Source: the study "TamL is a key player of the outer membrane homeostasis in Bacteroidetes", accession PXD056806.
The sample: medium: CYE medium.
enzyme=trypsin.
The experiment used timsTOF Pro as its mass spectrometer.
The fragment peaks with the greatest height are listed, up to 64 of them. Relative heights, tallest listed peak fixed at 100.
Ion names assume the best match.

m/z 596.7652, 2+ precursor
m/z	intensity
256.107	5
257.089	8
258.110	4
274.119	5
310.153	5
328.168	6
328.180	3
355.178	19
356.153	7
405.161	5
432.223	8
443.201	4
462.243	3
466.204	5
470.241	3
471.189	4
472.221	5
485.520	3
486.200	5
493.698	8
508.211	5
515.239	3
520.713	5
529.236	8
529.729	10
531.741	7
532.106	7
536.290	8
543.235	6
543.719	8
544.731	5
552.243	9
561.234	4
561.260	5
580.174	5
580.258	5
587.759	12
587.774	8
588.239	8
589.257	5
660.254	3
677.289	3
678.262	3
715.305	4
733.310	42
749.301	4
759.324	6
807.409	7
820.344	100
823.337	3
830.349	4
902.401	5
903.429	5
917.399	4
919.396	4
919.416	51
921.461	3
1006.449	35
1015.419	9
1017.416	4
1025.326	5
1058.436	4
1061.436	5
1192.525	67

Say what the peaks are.
820.344 = y8, 1192.525 = precursor, 919.416 = y9, 733.310 = y7, 1006.449 = y10, 355.178 = b3-H2O, 587.759 = precursor-H2O²⁺, 552.243 = b10²⁺, 1015.419 = b9-NH3, 543.719 = b10-NH3²⁺, 543.235 = b10-H2O²⁺, 256.107 = b2-H2O, 405.161 = y4, 274.119 = b2, 508.211 = b9-NH3²⁺, 561.260 = y5, 902.401 = y9-NH3, 258.110 = y3-H2O, 715.305 = y7-H2O, 917.399 = b8

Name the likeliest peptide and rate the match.
1. WSVSGDREDAA	99%